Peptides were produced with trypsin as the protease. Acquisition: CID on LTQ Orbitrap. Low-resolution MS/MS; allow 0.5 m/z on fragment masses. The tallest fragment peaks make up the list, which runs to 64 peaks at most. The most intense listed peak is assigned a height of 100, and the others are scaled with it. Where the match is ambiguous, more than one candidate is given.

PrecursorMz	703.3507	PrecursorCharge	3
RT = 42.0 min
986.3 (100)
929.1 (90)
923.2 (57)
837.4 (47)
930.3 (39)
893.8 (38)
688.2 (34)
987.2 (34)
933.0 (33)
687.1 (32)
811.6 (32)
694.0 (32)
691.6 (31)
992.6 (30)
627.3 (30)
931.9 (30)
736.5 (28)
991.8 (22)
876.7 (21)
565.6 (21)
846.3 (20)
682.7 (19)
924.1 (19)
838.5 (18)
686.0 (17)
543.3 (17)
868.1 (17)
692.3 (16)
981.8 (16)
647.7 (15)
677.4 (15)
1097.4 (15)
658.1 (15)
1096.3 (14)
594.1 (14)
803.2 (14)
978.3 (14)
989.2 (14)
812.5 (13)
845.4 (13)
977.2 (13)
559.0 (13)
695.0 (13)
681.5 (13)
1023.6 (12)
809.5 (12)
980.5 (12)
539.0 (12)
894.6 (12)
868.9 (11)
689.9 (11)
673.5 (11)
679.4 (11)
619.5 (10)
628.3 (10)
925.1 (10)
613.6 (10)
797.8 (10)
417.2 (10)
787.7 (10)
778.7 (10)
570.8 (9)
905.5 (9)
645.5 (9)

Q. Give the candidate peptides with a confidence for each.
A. HNAIVC(cam)NIGHFDNEIQVK
Estimated probability: 99%
Alternative assignments: none in contention

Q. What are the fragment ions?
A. y7+ at 845.4; y8+ at 992.6; y9++ at 565.6; y13++ at 787.7; y14++ at 837.4; y15++ at 893.8; y16++ at 929.1; y17++ at 986.3; b7+ at 809.5; b10++ at 559.0; b12++ at 689.9; b14++ at 811.6; b15++ at 868.1; b16++ at 931.9; b17++ at 981.8

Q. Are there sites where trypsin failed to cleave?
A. No missed sites.

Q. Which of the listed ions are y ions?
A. y7, y8, y9, y13, y14, y15, y16 and y17.

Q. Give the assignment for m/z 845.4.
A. The peak at m/z 845.4 is the ion y7+, which here means the last 7 residues (DNEIQVK), charge 1+.

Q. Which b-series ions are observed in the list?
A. b7, b10, b12, b14, b15, b16 and b17.